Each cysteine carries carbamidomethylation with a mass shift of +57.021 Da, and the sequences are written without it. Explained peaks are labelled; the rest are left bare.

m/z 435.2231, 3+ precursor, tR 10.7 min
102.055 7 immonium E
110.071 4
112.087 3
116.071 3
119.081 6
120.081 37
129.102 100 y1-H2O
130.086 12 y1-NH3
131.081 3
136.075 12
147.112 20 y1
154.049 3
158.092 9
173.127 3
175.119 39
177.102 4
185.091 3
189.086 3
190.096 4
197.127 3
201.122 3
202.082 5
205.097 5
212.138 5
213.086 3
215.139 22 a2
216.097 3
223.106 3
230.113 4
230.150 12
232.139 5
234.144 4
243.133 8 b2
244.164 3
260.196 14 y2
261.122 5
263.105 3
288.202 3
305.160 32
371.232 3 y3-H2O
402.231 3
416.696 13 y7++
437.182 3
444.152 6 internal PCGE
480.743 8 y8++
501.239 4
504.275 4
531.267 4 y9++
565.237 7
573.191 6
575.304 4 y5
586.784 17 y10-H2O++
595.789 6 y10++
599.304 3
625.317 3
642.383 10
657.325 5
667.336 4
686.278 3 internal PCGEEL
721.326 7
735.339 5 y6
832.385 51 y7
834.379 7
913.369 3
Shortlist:
#1 IETKPCGEELK: 99%
Formula: C55H94N14O20S
Precursor mass error: -1.1 ppm
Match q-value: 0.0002
Neutral mass: 1302.647 Da
Order not fixed by the main ion series: G7-E9

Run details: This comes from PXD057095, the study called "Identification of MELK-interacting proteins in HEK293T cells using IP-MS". Species of origin: Homo sapiens. Experimental condition: strain: HEK293T; material: cell lysate; extract: anti-FLAG immunoprecipitate, 3×FLAG peptide eluate; time: 48 h after transfection. Proteins were digested with trypsin. The instrument in this experiment was Q Exactive HF; ions were fragmented by HCD.